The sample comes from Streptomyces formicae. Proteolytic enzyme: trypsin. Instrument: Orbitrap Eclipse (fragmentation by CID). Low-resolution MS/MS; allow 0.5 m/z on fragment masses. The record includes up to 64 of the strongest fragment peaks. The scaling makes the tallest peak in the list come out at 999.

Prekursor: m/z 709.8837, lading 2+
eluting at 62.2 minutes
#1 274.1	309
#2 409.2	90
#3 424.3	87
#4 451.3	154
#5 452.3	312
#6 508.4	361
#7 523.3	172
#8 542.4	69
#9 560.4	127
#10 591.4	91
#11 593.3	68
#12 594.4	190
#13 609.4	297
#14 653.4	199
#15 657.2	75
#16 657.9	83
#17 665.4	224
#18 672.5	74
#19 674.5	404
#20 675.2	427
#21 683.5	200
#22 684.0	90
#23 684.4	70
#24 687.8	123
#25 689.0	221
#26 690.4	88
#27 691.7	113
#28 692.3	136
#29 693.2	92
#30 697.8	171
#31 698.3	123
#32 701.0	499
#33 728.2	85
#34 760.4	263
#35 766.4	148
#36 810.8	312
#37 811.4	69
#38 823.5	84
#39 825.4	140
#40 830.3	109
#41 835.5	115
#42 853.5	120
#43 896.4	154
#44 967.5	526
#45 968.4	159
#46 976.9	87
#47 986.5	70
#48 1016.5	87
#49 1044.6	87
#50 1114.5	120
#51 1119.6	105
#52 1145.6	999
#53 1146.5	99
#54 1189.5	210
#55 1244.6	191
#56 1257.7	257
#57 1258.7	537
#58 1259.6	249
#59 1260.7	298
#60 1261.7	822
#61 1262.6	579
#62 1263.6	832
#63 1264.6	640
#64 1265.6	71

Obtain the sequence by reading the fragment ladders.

Given a precursor m/z of 709.8837 and a charge of 2+, the neutral mass equals 1417.753 Da.

y ladder (C-terminus first), start = water + proton (19.018):
y2 274.1: +255.1 = a mass that would fit R + V
y? 653.4: +379.3 = a gap that this step does not resolve
y? 825.4: +172.0 = a mass that would fit A + T, or D + G
y? 896.4: +71.0 = A
y? 967.5: +71.1 = A
Taking the last y ion from MH+ leaves 451.3 = F with the terminal +304.21

Take a proton (1.007) as the start and read the b series from the N-terminus:
b1 452.3: +451.3 = F with the terminal +304.21
b2 523.3: +71.0 = A
b3 594.4: +71.1 = A
b4 665.4: +71.0 = A
b5 766.4: +101.0 = T
b6 853.5: +87.1 = S
b7 1016.5: +163.0 = Y
b8 1145.6: +129.1 = E
b9 1244.6: +99.0 = V
From the last b ion to the whole peptide (MH+ - H2O): 156.1 = R

Peptide match [+304.2071]-FAAATSYEVR; calc. mass 1417.753 Da.

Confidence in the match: 0.99
Fragment annotation: 274.1 y(2), 424.3 a(1), 452.3 b(1), 523.3 b(2), 594.4 b(3), 653.4 y(5), 665.4 b(4), 701.0 parent-H2O²⁺, 766.4 b(5), 825.4 y(7), 835.5 b(6)-H2O, 853.5 b(6), 896.4 y(8), 967.5 y(9), 968.4 y(9) M+1, 1016.5 b(7), 1145.6 b(8), 1146.5 b(8) M+1, 1244.6 b(9)